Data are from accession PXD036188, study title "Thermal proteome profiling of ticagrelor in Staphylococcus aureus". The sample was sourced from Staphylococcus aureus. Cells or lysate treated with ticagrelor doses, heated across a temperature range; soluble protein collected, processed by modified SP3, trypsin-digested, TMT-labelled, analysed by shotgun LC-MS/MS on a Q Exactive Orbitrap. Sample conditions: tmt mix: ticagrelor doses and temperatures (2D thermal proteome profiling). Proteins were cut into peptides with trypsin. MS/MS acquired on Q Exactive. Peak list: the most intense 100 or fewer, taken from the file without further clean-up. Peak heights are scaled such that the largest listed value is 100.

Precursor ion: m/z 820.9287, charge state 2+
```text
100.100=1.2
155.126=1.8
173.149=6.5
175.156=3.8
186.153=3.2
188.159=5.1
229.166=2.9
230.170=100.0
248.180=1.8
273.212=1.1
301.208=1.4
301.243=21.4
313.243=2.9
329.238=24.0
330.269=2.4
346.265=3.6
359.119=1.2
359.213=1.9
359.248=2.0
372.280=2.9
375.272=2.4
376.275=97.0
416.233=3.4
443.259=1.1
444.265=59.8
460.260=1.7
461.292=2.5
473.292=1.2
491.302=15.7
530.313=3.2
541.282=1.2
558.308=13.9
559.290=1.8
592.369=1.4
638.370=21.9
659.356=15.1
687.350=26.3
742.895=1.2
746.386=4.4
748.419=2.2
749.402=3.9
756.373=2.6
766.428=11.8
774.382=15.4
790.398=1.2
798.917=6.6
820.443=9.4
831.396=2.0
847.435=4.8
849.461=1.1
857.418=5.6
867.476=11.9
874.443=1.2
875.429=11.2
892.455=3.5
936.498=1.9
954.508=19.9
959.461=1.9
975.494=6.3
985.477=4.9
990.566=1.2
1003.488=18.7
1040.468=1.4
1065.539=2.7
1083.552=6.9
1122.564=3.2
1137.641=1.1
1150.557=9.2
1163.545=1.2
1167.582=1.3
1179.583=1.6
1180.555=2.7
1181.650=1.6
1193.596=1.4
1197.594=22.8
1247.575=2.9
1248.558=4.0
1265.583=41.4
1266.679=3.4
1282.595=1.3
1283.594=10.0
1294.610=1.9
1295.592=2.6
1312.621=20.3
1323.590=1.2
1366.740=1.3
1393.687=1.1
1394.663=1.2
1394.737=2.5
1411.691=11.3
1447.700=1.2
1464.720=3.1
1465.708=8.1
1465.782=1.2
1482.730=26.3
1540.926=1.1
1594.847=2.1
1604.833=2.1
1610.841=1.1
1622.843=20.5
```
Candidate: (tmt)-VDNESTQFDK(tmt) (prob. 99%)
Modifications: a TMT 6/10/11-plex tag on the N-terminus and a TMT 6/10/11-plex tag on K10
Formula: C65[13C]8H115N15[15N]2O25
Precursor error: -1.9 ppm
Residues the ladder does not order: none
Peak annotations: 376.275: y1, 491.302: y2, 638.370: y3, 766.428: y4, 867.476: y5, 954.508: y6, 1083.552: y7, 1197.594: y8, 1312.621: y9, 329.238: b1, 444.265: b2, 558.308: b3, 687.350: b4, 774.382: b5, 875.429: b6, 1003.488: b7, 1150.557: b8, 1265.583: b9, 359.248: y1-NH3, 473.292: y2-H2O, 748.419: y4-H2O, 749.402: y4-NH3, 849.461: y5-H2O, 936.498: y6-H2O, 1065.539: y7-H2O, 1179.583: y8-H2O, 1294.610: y9-H2O, 1295.592: y9-NH3, 541.282: b3-NH3, 756.373: b5-H2O, 857.418: b6-H2O, 985.477: b7-H2O, 1247.575: b9-H2O, 1248.558: b9-NH3, 301.243: a1, 530.313: a3, 659.356: a4, 746.386: a5, 847.435: a6, 975.494: a7, 1122.564: a8, 359.119: DNE internal, 230.170: intact tag